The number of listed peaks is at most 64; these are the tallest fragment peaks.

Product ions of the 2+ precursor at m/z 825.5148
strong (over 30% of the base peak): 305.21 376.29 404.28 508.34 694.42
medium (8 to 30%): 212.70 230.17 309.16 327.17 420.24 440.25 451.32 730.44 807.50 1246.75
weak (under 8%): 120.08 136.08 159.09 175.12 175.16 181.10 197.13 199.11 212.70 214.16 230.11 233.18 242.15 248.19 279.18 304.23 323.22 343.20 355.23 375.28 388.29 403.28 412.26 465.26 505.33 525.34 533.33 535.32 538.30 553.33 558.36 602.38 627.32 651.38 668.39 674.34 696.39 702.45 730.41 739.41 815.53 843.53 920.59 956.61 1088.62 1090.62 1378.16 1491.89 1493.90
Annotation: y_1 = 451.32 | y_2 = 508.34 | y_3 = 694.42 | y_4 = 807.50 | y_5 = 920.59 | y_8 = 1246.75 | b_1 = 404.28 | b_3 = 602.38 | b_4 = 730.44 | b_5 = 843.53 | b_6 = 956.61 | a_1 = 376.29 | a_4 = 702.45 | a_5 = 815.53 | internal-PT-H2O = 181.10 | internal-PT = 199.11 | internal-QI-CO = 214.16 | internal-TQ = 230.11 | internal-QI = 242.15 | internal-PTQ-H2O = 309.16 | internal-PTQ = 327.17 | internal-TQI = 343.20 | internal-QII = 355.23 | internal-PTQI = 440.25 | internal-PTQII = 553.33 | internal-PTQIIW = 739.41 | imm. W = 159.09 | tag ion = 305.21
Top hit: [TMTpro]-VPTQIIWGK[TMTpro] [0.99]
PTMs: a TMTpro tag on the N-terminus and a TMTpro tag on K9
Mass error: -0.7 ppm
Explained intensity: 73%
Cleavages seen: 7 of 8
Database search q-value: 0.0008
Organism: Rattus norvegicus
Neutral mass: 1649.015 Da

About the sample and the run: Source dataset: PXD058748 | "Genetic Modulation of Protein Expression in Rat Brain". The sample material stems from Rattus norvegicus. Conditions of this sample: material: whole brain. Proteins were digested with trypsin. MS2 spectra: HCD, acquired on Orbitrap Fusion.